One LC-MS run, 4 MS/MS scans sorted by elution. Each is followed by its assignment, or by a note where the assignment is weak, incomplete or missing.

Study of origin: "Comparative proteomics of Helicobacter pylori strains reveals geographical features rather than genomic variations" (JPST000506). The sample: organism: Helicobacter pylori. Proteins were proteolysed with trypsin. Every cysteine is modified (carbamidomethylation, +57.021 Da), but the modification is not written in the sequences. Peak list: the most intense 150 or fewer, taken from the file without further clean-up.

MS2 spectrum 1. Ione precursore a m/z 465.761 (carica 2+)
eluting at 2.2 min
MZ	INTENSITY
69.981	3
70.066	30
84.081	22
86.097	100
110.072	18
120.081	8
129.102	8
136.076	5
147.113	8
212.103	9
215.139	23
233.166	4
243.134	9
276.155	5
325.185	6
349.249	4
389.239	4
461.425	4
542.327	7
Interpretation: IEEAVIEK
Posterior probability: 0.70
Close rivals: n/a
What each peak is: 84.081 -> immonium K-17, 86.097 -> immonium L/I, 129.102 -> y_1-18, 147.113 -> y_1, 215.139 -> a_2, 243.134 -> b_2, 276.155 -> y_2, 389.239 -> y_3, 542.327 -> y_5-17

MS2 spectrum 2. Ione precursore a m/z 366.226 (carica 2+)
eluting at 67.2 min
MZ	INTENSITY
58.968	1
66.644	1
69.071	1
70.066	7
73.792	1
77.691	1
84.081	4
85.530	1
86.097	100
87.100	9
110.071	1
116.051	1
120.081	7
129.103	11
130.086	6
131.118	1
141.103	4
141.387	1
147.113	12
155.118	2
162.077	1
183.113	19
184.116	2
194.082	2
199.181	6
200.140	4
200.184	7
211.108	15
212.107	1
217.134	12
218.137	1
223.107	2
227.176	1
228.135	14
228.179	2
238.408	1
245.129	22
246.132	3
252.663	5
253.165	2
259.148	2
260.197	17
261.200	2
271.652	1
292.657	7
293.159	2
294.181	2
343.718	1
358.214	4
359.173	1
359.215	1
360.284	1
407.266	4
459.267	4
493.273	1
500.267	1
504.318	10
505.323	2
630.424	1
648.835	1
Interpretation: no peptide assigned

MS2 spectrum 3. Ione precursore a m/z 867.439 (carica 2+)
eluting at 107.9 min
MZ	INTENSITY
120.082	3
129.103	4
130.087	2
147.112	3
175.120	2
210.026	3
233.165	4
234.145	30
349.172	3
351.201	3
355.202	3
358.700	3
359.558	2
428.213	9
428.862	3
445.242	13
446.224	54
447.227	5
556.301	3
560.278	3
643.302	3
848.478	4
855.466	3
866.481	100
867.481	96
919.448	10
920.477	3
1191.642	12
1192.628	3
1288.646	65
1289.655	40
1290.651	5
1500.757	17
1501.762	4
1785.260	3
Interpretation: none found

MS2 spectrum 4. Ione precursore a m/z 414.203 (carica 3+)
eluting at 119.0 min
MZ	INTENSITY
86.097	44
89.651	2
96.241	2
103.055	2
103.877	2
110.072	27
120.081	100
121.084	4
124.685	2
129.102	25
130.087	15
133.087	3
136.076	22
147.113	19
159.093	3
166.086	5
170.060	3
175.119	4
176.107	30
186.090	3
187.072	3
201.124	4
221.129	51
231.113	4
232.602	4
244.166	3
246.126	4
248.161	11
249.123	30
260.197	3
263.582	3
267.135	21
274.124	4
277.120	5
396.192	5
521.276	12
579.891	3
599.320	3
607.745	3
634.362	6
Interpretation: unidentified